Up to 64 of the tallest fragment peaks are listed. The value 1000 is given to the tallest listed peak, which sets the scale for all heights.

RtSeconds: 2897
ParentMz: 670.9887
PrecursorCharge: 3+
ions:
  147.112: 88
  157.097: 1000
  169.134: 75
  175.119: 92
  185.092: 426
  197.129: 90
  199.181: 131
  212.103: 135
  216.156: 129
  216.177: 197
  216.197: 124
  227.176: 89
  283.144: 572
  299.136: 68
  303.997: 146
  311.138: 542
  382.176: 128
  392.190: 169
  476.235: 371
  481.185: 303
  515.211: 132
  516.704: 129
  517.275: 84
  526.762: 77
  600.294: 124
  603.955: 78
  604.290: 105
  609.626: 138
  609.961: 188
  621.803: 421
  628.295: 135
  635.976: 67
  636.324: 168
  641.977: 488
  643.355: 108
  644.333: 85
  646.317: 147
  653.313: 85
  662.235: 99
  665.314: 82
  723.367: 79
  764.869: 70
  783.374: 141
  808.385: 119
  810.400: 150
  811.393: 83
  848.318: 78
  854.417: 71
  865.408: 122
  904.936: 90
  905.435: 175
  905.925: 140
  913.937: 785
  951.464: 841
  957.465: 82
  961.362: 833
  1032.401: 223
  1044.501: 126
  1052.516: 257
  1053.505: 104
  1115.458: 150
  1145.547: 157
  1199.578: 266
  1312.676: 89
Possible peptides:
  SPPNSSEIFTPAHEENVR | 99%
PTMs: none
Calculated monoisotopic mass: 2009.9443 Da
Error: -0.0 ppm
Intensity explained: 53%
Bonds covered: 14 of 17
Protein: Mapk-regulated corepressor-interacting protein 1 (MCRIP1, A8E4M4)
Residues whose order the peaks leave open: S6-E7, E15-V17
Assigned peaks:
a2: 157.10
y1: 175.12
b2: 185.09
internal PN: 212.10
internal PNS: 299.14
y6(2+): 392.19
y8(2+): 476.24
internal PNSSE: 515.21
y4: 517.28
y9(2+): 526.76
y10(2+): 600.29
y16(3+): 609.63
y16(3+)+i: 609.96
y5-H2O: 628.30
y17(3+): 641.98
y5: 646.32
precursor-NH3(3+): 665.31
y13(2+): 764.87
y6: 783.37
y14(2+): 808.39
y7: 854.42
y15(2+): 865.41
y16-H2O(2+): 904.94
y16-NH3(2+): 905.44
y16(2+): 913.94
y8: 951.46
y9: 1052.52
y10: 1199.58
y11: 1312.68
Probably mixed in: VPTSFSSPYSAAK (2+), giving y1 147.11, b2 197.13, y7 723.37, y8 810.40, y9 957.47, y10 1044.50, y11 1145.55

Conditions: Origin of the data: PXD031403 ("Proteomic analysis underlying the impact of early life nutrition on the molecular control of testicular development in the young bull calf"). Organism(s): Bos taurus. Recorded for this sample: material: testes parenchyma. For digestion, trypsin was used. Setup: Q Exactive, HCD.